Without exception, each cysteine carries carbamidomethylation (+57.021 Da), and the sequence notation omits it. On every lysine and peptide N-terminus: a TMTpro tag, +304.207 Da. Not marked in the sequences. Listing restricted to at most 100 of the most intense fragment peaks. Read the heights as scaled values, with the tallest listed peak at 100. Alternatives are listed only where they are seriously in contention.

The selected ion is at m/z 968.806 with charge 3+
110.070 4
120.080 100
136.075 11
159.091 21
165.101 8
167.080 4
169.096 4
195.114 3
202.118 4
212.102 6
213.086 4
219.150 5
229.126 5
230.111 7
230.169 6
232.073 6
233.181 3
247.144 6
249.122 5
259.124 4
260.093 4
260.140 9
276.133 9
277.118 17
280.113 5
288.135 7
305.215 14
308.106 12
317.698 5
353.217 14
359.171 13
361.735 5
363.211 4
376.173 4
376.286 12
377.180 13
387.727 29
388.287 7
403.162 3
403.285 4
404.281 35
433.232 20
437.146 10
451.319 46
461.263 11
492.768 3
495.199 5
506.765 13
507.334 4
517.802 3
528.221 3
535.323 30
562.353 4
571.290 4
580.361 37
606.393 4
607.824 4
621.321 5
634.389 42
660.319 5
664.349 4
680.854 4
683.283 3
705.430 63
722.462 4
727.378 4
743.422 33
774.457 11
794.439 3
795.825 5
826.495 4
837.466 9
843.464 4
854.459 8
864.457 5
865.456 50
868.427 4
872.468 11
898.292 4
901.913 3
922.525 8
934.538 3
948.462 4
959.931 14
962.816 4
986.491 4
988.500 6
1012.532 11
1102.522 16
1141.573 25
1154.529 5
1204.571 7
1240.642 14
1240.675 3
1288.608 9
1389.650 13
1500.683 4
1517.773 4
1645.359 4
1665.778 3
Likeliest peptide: VMVACFEVFQTWDDEYEK, 99%
Elemental formula: C120[13C]14H196N24[15N]4O39S2
Monoisotopic mass: 2903.4007 Da
Bond coverage: 15 of 17
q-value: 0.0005
Protein: Cytoplasmic dynein 1 heavy chain 1 (DYNC1H1, Q14204)
Location: 412-429
Labelled peaks:
m/z 451.319: y(1)
m/z 580.361: y(2)
m/z 743.422: y(3)
m/z 872.468: y(4)
m/z 1102.522: y(6)
m/z 1288.608: y(7)
m/z 1389.650: y(8)
m/z 404.281: b(1)
m/z 535.323: b(2)
m/z 634.389: b(3)
m/z 705.430: b(4)
m/z 865.456: b(5)
m/z 1012.532: b(6)
m/z 1141.573: b(7)
m/z 1240.642: b(8)
m/z 562.353: y(2)-H2O
m/z 363.211: y(3)-H2O++
m/z 854.459: y(4)-H2O
m/z 1500.683: y(9)-NH3
m/z 376.286: a(1)
m/z 507.334: a(2)
m/z 606.393: a(3)
m/z 837.466: a(5)
m/z 962.816: precursor-H2O+++
m/z 202.118: QT-CO internal
m/z 212.102: QT-H2O internal
m/z 219.150: VF-CO internal
m/z 230.111: QT internal
m/z 232.073: AC internal
m/z 247.144: VF internal
m/z 249.122: FE-CO internal
m/z 260.140: TW-CO internal
m/z 276.133: FQ internal
m/z 277.118: FE internal
m/z 280.113: CF-CO internal
m/z 288.135: TW internal
m/z 308.106: CF internal
m/z 359.171: FQT-H2O internal
m/z 377.180: FQT internal
m/z 403.162: TWD internal
m/z 437.146: CFE internal
m/z 120.080: immonium F
m/z 136.075: immonium Y
m/z 159.091: immonium W
m/z 305.215: tag ion

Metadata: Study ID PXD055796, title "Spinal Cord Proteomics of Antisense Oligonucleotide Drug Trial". Origin (species): Homo sapiens. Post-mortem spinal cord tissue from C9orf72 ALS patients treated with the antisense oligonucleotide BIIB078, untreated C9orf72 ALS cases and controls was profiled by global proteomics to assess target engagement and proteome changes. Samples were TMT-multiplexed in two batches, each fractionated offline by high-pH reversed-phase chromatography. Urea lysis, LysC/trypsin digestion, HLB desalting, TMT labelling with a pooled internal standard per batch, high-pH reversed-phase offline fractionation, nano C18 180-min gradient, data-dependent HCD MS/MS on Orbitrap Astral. Conditions of this sample: run type: fraction series; material: spinal cord tissue; extract: high-pH reversed-phase peptide fraction; fraction: 87. The enzyme used for digestion was trypsin. MS2 spectra: HCD, acquired on Orbitrap Astral.